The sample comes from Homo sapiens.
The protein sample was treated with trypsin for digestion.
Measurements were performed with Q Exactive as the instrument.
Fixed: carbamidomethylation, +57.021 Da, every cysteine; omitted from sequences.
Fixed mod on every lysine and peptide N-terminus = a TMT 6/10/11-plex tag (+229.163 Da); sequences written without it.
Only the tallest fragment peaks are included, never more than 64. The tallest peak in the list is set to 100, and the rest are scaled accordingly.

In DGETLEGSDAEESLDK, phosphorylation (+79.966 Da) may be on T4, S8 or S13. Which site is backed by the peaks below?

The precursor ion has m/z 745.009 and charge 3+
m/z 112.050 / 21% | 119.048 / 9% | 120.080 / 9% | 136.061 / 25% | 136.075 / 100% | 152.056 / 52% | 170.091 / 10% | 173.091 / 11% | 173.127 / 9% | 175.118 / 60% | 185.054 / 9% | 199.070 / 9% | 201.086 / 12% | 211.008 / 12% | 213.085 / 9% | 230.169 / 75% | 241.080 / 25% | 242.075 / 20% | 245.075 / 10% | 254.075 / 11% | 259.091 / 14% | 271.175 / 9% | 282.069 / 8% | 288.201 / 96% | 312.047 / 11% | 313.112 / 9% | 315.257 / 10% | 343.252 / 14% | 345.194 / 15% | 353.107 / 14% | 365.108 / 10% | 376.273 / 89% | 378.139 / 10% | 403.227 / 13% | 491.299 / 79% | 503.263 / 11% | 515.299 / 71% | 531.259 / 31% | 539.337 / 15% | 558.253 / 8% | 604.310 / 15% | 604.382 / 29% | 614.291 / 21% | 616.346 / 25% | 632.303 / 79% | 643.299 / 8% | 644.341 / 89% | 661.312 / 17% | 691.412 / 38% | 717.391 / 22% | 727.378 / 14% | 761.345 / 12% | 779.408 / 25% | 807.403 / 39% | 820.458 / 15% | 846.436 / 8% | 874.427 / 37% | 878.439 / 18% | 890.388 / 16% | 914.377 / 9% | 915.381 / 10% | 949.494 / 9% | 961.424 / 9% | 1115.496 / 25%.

It sits on S8: DGETLEGS[Phospho]DAEESLDK. Agreement with b(4) at 632.303 and b(6) at 874.427 is found for S8 but not for T4. Compatible with y(4) at 691.412, y(5) at 820.458 and y(6) at 949.494: S8. Not compatible: S13.

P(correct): 99%
Peak annotations:
tag ion: 230.17
b(1): 345.19
y(1): 376.27
y(2): 491.30
a(3): 503.26
b(3): 531.26
a(4): 604.31
y(3): 604.38
b(4)-H2O: 614.29
b(4): 632.30
y(4): 691.41
b(5)-H2O: 727.38
y(5): 820.46
a(6): 846.44
b(6): 874.43
y(6): 949.49
b(9)-H3PO4: 1115.50